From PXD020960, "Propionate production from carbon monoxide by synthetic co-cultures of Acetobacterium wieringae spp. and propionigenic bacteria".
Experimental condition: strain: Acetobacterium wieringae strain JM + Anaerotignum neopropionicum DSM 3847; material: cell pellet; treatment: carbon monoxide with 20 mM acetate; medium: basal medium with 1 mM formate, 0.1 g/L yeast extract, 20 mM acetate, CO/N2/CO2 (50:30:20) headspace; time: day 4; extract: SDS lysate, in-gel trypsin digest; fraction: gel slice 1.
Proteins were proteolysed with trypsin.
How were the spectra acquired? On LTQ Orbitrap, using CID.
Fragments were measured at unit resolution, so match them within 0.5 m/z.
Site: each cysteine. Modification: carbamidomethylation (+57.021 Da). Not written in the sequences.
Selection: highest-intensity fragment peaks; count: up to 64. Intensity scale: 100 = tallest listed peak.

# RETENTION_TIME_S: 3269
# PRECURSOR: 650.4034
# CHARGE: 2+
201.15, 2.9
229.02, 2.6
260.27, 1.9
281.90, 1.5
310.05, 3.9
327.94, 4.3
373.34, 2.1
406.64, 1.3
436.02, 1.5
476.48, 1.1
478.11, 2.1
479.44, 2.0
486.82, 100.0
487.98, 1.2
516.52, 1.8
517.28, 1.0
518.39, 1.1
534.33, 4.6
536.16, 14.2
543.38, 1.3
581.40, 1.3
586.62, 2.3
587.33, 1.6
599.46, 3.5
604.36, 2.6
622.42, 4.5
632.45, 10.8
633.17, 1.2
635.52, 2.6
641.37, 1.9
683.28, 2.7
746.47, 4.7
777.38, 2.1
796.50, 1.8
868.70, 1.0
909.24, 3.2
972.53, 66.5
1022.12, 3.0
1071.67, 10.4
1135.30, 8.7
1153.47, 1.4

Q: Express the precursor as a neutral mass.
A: Neutral mass: 1298.792 Da; formula: (m/z − 1.00728) × 2.

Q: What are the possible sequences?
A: EVVPEFLLLLK
Estimated probability: 0.99

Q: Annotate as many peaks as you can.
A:
201.15  a2
229.02  b2
310.05  b3-18
327.94  b3
373.34  y3
486.82  y8^2
536.16  b5-18
599.46  y5
683.28  b6-18
746.47  y6
972.53  y8
1071.67  y9

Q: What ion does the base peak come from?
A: Peak at m/z 486.82, assigned y8^2: the last 8 residues (PEFLLLLK), charge 2+.